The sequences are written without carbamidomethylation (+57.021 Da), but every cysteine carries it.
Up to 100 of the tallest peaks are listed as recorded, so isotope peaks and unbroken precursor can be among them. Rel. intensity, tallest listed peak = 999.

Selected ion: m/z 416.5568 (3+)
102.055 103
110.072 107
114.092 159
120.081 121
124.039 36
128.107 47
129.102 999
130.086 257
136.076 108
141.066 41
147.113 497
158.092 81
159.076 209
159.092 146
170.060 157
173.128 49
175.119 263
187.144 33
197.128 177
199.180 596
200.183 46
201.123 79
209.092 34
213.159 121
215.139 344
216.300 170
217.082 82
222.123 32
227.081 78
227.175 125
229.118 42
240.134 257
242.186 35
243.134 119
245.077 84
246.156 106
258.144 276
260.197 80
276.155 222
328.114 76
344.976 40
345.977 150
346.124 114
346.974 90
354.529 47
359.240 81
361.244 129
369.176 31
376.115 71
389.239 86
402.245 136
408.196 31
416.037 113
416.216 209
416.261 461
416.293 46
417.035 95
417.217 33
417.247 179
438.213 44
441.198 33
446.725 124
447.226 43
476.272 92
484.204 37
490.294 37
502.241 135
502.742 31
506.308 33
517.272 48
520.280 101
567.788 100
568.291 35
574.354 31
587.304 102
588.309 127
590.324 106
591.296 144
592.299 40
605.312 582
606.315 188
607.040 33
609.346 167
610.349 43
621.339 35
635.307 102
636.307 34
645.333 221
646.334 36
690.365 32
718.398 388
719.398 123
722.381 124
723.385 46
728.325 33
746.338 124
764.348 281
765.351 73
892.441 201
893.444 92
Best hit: ILEKEDMIEK (0.99)
Modifications: none; Molecular formula: C54H94N12O19S; Calculated mass: 1246.6479 Da; Matched intensity: 37%; Bonds covered: 9 of 9; Source protein: Uncharacterized protein (NAMH_0349, B9L814); Measured neutral mass: 1246.649 Da; Order not shown by the fragments: none
Identified fragments: 102.055 immonium E, 129.102 y1-H2O, 130.086 y1-NH3, 147.113 y1, 199.180 a2, 200.183 a2 13C, 227.175 b2, 258.144 y2-H2O, 276.155 y2, 376.115 internal EDM, 389.239 y3, 438.213 y7-NH3(2+), 446.725 y7(2+), 447.226 y7(2+) 13C, 502.241 y8-H2O(2+), 502.742 y8-H2O(2+) 13C, 520.280 y4, 567.788 y9(2+), 568.291 y9(2+) 13C, 635.307 y5, 636.307 y5 13C, 746.338 y6-H2O, 764.348 y6, 765.351 y6 13C, 892.441 y7, 893.444 y7 13C

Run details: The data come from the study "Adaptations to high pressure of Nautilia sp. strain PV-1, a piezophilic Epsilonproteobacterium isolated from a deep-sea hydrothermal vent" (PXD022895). Taxonomy: Nautilia sp. PV-1. The sample was digested using trypsin. Spectra were acquired on Q Exactive HF.